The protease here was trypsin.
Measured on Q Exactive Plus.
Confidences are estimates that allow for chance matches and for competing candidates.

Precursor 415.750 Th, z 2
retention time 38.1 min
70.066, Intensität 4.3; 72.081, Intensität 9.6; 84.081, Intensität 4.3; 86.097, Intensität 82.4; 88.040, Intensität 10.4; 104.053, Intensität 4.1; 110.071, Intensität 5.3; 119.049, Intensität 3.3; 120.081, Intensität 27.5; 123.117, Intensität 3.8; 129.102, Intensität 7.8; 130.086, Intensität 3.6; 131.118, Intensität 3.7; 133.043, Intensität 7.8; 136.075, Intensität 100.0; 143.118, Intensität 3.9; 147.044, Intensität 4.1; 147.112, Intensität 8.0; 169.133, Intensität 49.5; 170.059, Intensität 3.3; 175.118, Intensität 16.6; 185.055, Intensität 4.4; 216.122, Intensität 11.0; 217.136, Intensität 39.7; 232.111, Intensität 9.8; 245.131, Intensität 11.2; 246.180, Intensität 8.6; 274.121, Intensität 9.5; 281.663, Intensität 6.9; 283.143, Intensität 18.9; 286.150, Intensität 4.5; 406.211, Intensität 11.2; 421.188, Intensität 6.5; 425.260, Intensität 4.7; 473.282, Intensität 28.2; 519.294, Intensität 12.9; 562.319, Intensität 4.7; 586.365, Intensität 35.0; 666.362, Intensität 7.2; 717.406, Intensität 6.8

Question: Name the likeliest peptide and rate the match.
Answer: LMIGLQR, 95%

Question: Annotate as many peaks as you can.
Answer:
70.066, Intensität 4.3 [?]; 72.081, Intensität 9.6 [?]; 84.081, Intensität 4.3 [?]; 86.097, Intensität 82.4 [imm. L/I]; 88.040, Intensität 10.4 [?]; 104.053, Intensität 4.1 [imm. M]; 110.071, Intensität 5.3 [?]; 119.049, Intensität 3.3 [?]; 120.081, Intensität 27.5 [?]; 123.117, Intensität 3.8 [?]; 129.102, Intensität 7.8 [?]; 130.086, Intensität 3.6 [?]; 131.118, Intensität 3.7 [?]; 133.043, Intensität 7.8 [?]; 136.075, Intensität 100.0 [?]; 143.118, Intensität 3.9 [?]; 147.044, Intensität 4.1 [?]; 147.112, Intensität 8.0 [?]; 169.133, Intensität 49.5 [?]; 170.059, Intensität 3.3 [?]; 175.118, Intensität 16.6 [y1]; 185.055, Intensität 4.4 [?]; 216.122, Intensität 11.0 [?]; 217.136, Intensität 39.7 [a2]; 232.111, Intensität 9.8 [?]; 245.131, Intensität 11.2 [b2]; 246.180, Intensität 8.6 [?]; 274.121, Intensität 9.5 [?]; 281.663, Intensität 6.9 [?]; 283.143, Intensität 18.9 [?]; 286.150, Intensität 4.5 [y2-NH3]; 406.211, Intensität 11.2 [?]; 421.188, Intensität 6.5 [?]; 425.260, Intensität 4.7 [?]; 473.282, Intensität 28.2 [y4]; 519.294, Intensität 12.9 [?]; 562.319, Intensität 4.7 [?]; 586.365, Intensität 35.0 [y5]; 666.362, Intensität 7.2 [?]; 717.406, Intensität 6.8 [y6]

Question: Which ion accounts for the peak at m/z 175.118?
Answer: It is y1 at m/z 175.118: the last residue (R), charge 1+.